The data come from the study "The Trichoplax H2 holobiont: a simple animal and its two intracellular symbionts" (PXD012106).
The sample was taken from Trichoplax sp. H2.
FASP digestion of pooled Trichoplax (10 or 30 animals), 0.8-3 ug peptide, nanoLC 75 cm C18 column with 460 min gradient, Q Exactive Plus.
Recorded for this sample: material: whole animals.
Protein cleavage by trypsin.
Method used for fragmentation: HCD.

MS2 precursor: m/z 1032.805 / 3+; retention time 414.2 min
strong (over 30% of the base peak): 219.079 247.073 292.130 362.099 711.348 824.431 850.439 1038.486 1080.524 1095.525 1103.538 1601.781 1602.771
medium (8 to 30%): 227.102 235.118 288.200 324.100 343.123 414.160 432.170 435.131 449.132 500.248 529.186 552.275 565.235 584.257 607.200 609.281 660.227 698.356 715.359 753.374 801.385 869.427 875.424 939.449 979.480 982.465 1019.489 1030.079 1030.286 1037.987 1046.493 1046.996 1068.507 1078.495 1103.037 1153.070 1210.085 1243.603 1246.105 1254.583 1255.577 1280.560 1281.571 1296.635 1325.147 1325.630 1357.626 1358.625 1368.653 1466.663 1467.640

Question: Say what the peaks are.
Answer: 292.130 y2, 711.348 y5, 824.431 y6, 939.449 y7, 1068.507 y8, 1254.583 y9, 1601.781 y12, 801.385 y12++, 982.465 y15++, 1046.493 y16++, 1103.037 y17++, 1210.085 y19++, 247.073 b2, 362.099 b3, 449.132 b4, 607.200 b6, 1037.987 y16-NH3++, 660.227 b7-H2O, 219.079 a2, 1038.486 y16-NH3++ isotope, 1046.996 y16++ isotope, 1103.538 y17++ isotope, 1255.577 y9 isotope, 1602.771 y12 isotope

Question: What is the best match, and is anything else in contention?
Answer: DMDSGTADVIQSQFPHLWEDIKQYC(+57.02)L
Estimated confidence: 0.99
Not ruled out: none

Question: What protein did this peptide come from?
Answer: DUF985 domain-containing protein (TRIADDRAFT_58537, B3S2Z2, Trichoplax adhaerens), residues 140 to 165 (not unique: other genes encoding it, 1).

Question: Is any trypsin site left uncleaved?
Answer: Total missed: 1 (after K22).

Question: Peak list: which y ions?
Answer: y2, y5, y6, y7, y8, y9, y12, y15, y16, y17 and y19.